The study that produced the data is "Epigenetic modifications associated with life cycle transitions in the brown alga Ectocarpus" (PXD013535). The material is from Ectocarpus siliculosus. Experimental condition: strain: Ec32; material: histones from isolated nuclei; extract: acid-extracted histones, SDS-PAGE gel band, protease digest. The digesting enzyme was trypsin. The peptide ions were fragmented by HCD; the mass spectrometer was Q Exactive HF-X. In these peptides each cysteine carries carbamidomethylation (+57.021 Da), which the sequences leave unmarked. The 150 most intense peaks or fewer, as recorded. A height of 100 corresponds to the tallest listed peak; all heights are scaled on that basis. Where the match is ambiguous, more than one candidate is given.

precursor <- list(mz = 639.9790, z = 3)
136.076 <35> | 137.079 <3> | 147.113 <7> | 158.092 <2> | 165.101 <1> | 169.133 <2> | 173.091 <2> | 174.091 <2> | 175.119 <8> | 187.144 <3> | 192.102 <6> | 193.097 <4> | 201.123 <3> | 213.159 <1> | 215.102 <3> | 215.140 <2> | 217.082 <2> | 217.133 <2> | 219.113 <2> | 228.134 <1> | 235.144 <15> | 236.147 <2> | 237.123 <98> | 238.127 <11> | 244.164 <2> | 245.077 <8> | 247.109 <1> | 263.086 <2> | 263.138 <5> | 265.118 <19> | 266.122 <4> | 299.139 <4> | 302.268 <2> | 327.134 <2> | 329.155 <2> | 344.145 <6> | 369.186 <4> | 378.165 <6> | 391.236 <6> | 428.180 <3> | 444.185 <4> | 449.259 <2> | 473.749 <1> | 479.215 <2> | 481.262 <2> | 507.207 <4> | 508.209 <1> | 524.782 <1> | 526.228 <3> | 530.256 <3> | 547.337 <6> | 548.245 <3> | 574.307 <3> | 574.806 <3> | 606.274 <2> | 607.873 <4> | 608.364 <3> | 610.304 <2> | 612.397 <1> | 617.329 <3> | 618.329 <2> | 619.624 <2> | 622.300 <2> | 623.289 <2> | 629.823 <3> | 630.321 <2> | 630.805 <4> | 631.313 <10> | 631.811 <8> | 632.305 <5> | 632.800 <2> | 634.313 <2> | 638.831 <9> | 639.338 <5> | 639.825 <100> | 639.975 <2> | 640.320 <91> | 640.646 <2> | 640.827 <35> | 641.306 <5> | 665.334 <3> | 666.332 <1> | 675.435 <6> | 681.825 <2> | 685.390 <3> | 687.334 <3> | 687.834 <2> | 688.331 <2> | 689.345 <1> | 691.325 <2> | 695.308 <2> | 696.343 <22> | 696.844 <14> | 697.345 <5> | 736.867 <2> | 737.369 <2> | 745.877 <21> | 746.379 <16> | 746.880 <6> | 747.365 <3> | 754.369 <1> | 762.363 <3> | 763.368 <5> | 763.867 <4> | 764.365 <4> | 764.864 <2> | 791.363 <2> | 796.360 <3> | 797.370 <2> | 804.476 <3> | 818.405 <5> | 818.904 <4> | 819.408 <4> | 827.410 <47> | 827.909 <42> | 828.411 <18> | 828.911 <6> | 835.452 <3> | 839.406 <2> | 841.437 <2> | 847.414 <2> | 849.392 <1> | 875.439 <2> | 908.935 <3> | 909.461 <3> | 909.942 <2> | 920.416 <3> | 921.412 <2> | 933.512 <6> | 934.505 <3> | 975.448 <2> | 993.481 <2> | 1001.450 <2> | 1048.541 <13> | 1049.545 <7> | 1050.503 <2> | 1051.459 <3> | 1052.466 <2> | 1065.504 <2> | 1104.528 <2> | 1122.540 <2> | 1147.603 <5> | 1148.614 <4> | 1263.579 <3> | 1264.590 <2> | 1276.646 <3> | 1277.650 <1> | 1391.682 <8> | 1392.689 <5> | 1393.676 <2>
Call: TYYVDEVDEEKRPFK
Confidence: 99%
Lower-ranked matches: none in contention
Mods: none; Chemical formula: C87H128N20O29; Matched intensity: 54%; Species: Ectocarpus siliculosus
Annotation: {"147.113": "y1", "391.236": "y3", "547.337": "y4", "675.435": "y5", "804.476": "y6", "933.512": "y7", "1048.541": "y8", "524.782": "y8²⁺", "1147.603": "y9", "574.307": "y9²⁺", "1276.646": "y10", "1391.682": "y11", "696.343": "y11²⁺", "745.877": "y12²⁺", "827.410": "y13²⁺", "908.935": "y14²⁺", "265.118": "b2", "428.180": "b3", "629.823": "y10-H2O²⁺", "687.334": "y11-H2O²⁺", "736.867": "y12-H2O²⁺", "737.369": "y12-NH3²⁺", "818.405": "y13-H2O²⁺", "247.109": "b2-H2O", "237.123": "a2", "634.313": "parent-NH3³⁺", "639.975": "parent³⁺", "215.102": "int VD", "217.082": "int DE-CO", "235.144": "int YV-CO", "245.077": "int DE", "263.138": "int YV", "299.139": "int YY-CO", "327.134": "int YY", "344.145": "int VDE", "378.165": "int YVD", "507.207": "int YVDE", "136.076": "imm Y", "137.079": "imm Y M+1", "236.147": "int YV-CO M+1", "238.127": "a2 M+1", "266.122": "b2 M+1", "508.209": "int YVDE M+1", "574.806": "y9²⁺ M+1", "630.321": "y10-H2O²⁺ M+1", "687.834": "y11-H2O²⁺ M+1", "688.331": "y11-H2O²⁺ M+2", "696.844": "y11²⁺ M+1", "697.345": "y11²⁺ M+2", "746.379": "y12²⁺ M+1", "746.880": "y12²⁺ M+2", "818.904": "y13-H2O²⁺ M+1", "819.408": "y13-H2O²⁺ M+2", "827.909": "y13²⁺ M+1", "828.411": "y13²⁺ M+2", "828.911": "y13²⁺ M+3", "1049.545": "y8 M+1", "1148.614": "y9 M+1", "1277.650": "y10 M+1", "1392.689": "y11 M+1"}